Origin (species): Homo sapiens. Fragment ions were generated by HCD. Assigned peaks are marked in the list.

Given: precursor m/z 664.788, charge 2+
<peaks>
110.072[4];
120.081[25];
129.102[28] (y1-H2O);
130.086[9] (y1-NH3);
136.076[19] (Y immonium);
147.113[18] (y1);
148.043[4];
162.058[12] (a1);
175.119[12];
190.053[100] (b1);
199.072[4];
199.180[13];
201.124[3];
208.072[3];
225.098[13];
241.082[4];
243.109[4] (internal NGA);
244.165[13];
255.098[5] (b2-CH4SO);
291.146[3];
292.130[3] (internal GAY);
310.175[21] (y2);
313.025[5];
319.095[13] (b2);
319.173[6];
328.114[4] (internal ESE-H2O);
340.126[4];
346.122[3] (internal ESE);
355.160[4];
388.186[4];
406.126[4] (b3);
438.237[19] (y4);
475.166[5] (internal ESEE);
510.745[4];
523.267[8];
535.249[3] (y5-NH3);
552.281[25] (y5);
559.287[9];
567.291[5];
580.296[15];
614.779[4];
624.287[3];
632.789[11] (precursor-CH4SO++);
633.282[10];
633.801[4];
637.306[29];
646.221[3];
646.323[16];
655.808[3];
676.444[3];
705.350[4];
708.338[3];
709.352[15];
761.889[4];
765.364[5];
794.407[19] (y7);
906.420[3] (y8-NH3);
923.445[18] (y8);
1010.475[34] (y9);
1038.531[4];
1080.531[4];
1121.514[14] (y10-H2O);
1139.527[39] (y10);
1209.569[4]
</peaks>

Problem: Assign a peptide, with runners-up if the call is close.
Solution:
#1 (ac)-M(ox)ESEELNGAYK	near certain

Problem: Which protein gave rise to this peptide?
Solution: Osteopontin (SPP1, P10451), residues 193 to 203.

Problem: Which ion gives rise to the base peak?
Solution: The m/z 190.053 peak is b1, meaning the first residue (M), charge 1+.

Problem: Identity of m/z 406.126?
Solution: m/z 406.126 is assigned as b3, that is, the first 3 residues (MES), charge 1+.

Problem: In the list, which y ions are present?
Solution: y1, y2, y4, y5, y7, y8, y9 and y10.